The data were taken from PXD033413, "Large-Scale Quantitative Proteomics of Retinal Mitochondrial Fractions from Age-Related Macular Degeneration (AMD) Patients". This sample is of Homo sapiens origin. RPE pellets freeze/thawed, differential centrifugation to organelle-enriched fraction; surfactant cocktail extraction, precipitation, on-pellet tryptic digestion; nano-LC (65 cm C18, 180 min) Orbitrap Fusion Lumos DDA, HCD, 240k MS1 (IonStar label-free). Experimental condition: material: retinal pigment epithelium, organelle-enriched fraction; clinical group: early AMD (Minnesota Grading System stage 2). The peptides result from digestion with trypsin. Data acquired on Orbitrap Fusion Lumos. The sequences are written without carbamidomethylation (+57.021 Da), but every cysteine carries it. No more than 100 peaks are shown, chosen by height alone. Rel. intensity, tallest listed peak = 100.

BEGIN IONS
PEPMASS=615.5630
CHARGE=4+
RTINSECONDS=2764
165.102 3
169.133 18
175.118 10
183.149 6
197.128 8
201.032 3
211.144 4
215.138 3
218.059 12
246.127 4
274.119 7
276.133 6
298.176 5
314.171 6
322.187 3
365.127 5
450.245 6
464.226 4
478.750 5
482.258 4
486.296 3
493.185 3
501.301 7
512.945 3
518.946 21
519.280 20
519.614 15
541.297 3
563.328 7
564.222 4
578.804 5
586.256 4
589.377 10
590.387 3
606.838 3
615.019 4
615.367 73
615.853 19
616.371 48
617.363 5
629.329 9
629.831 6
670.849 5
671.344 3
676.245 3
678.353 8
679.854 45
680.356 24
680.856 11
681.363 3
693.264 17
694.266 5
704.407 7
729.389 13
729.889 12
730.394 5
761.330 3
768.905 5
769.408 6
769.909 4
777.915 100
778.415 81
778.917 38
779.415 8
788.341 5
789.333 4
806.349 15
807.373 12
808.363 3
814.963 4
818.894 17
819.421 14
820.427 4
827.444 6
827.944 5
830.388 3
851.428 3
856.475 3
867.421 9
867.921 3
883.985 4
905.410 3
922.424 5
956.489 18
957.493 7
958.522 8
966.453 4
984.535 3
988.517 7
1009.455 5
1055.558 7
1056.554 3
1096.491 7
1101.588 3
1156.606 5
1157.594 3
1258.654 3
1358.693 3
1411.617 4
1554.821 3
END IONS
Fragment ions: y1 (175.118); y5 (589.377); y5+++ (197.128); y6 (704.407); y7 (819.421); y8 (956.489); y8++ (478.750); y9 (1055.558); y10 (1156.606); y10++ (578.804); y11++ (629.329); y12 (1358.693); y12++ (679.854); y13++ (729.389); y14 (1554.821); y14++ (777.915); y14+++ (518.946); y15++ (827.444); y16++ (883.985); b2 (218.059); b3 (365.127); b4 (493.185); b5 (564.222); b6 (693.264); b7 (806.349); b8 (905.410); y12-H2O++ (670.849); y14-H2O++ (768.905); y14-NH3++ (769.408); b6-NH3 (676.245); b7-H2O (788.341); internal FQ (276.133); internal PVT (298.176); internal AEI (314.171); y14+++ iso1 (519.280); y14+++ iso2 (519.614); y11++ iso1 (629.831); y12++ iso1 (680.356); y12++ iso2 (680.856); y12++ iso3 (681.363); b6 iso1 (694.266); y13++ iso1 (729.889); y13++ iso2 (730.394); y14-NH3++ iso1 (769.909); y14++ iso1 (778.415); y14++ iso2 (778.917); y14++ iso3 (779.415); y7 iso1 (820.427); y15++ iso1 (827.944); y8 iso1 (957.493); y9 iso1 (1056.554)
Best match: GCFQAEIVPVTTTVHDDKGTKR
Estimated probability: 0.99
PTMs: only the fixed ones
Elemental formula: C105H171N31O35S
Calculated monoisotopic mass: 2458.2275 Da
Bond coverage: 17 of 21
Source protein: 3-ketoacyl-CoA thiolase, peroxisomal (ACAA1, P09110)
Position in protein: 217-238
Precursor neutral mass: 2458.223 Da
Order not shown by the fragments: G1-C2, K18-K21
Further peaks fit a co-eluting peptide: LPPKSEVSSDEDIQFR, charge 3, m/z 616.31; its peaks: b2 (211.144); y2 (322.187); y3 (450.245); y4 (563.328); y5 (678.353); y7 (922.424); y8 (1009.455); y9 (1096.491)